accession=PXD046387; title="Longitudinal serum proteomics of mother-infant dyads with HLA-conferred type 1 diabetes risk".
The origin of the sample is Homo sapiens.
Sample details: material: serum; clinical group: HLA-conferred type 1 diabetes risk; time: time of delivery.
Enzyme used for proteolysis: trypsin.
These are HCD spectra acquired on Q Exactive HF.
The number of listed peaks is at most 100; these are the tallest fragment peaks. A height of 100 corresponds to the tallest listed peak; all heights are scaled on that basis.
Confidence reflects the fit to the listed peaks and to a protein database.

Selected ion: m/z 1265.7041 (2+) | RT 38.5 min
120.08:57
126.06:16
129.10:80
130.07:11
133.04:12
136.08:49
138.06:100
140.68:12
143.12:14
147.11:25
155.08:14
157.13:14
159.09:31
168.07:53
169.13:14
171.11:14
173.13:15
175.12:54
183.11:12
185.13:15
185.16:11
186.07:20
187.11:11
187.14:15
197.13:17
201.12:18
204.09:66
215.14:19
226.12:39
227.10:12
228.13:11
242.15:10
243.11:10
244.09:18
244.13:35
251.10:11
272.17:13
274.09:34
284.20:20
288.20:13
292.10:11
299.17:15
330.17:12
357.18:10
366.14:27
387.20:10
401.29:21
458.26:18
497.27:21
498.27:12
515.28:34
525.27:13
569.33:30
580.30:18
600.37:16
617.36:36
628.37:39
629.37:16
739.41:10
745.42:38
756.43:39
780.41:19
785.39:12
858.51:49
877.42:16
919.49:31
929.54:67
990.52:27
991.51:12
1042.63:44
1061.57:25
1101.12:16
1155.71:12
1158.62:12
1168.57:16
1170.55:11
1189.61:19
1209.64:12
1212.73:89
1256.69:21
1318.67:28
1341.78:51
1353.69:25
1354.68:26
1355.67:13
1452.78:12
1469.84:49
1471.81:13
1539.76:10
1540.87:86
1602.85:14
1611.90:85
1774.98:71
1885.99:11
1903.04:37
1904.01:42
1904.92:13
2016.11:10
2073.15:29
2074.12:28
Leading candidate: ITDKGLQYAAQEGLLALQSELLR [high, 90%]
Molecular formula: C112H188N30O36
Monoisotopic mass: 2529.3803 Da
Error: +5.3 ppm
Bond coverage: 20 of 22
Source protein: Lipopolysaccharide-binding protein (LBP, P18428)
Position in protein: 34-56
Protein's organism: Homo sapiens
Measured neutral mass: 2529.394 Da
Residues the ladder does not order: I1-T2, S19-E20
Assignments:
1212.73	y11
1540.87	y14
1611.90	y15
1774.98	y16
929.54	y8
175.12	y1
1341.78	y12
136.08	Y immonium
1469.84	y13
858.51	y7
1042.63	y9
628.37	b6
756.43	b7
745.42	y6
1903.04	y17
617.36	y5
244.13	int. DK
515.28	b5
919.49	b8
2073.15	y19
1318.67	b12
990.52	b9
1061.57	b10
401.29	y3
1256.69	precursor-H2O 2+
497.27	b5-H2O
284.20	int. GLL
215.14	b2
1189.61	b11
458.26	b4
197.13	b2-H2O
1101.12	y20 2+
600.37	a6
299.17	int. GLQ
187.14	a2
185.13	int. LA
171.11	int. GL
143.12	int. GL-CO
157.13	int. LA-CO
288.20	y2
1155.71	y10
330.17	b3
1885.99	y17-NH3
242.15	int. LQ
2016.11	y18